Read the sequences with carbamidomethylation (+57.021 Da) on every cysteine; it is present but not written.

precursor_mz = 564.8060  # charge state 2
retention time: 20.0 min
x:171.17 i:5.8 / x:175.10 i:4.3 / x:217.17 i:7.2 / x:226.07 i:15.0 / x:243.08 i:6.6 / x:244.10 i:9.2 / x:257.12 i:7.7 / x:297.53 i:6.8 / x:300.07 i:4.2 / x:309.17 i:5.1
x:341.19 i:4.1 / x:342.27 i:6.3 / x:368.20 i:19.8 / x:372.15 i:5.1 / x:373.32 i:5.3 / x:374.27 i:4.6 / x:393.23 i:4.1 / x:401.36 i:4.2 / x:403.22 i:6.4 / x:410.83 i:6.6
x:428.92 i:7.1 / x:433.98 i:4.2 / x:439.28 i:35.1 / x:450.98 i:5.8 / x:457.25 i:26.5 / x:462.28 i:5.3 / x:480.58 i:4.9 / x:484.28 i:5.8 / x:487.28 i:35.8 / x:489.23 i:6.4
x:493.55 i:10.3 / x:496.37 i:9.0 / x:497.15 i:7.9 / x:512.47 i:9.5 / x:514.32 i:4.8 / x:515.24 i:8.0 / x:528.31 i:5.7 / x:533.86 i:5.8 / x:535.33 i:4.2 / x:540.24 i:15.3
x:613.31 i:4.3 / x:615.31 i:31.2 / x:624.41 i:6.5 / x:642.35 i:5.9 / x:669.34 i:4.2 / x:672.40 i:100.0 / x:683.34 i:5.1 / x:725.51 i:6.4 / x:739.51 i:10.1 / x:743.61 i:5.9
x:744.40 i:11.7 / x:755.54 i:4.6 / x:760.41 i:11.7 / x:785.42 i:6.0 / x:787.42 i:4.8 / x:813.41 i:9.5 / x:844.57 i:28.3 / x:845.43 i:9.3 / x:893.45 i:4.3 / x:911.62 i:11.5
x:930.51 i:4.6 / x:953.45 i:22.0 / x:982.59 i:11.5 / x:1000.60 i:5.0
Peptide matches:
* AAAATAGGAPATAK (confidence 99%)
Modifications: none | Formula: C47H81N15O17 | Calculated monoisotopic mass: 1127.5935 Da | Matched intensity: 56% | Bonds covered: 7 of 13 | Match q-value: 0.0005 | Neutral mass: 1127.597 Da | Order not shown by the fragments: T5-A6, G8-A9, A11-T12
Matched peaks: 257.12 a4; 368.20 b5-H2O; 373.32 y4-NH3; 439.28 b6-H2O; 457.25 b6; 487.28 y5; 496.37 b7-H2O; 514.32 b7; 540.24 y6-H2O; 615.31 y7; 624.41 b9-H2O; 642.35 b9; 672.40 y8; 725.51 y9-H2O; 739.51 b10; 844.57 y10; 845.43 y10 iso1; 893.45 b12-H2O; 911.62 b12; 982.59 b13

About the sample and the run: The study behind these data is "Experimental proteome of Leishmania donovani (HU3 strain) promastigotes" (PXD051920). The biological material was derived from Leishmania donovani. Experimental condition: strain: HU3; material: promastigote cells; time: mid-logarithmic growth phase; medium: RPMI with 10% fetal bovine serum and hemin. The digesting enzyme was trypsin. The measurements were made on LTQ Orbitrap Velos. The fragment scans are low resolution (about ±0.5 m/z).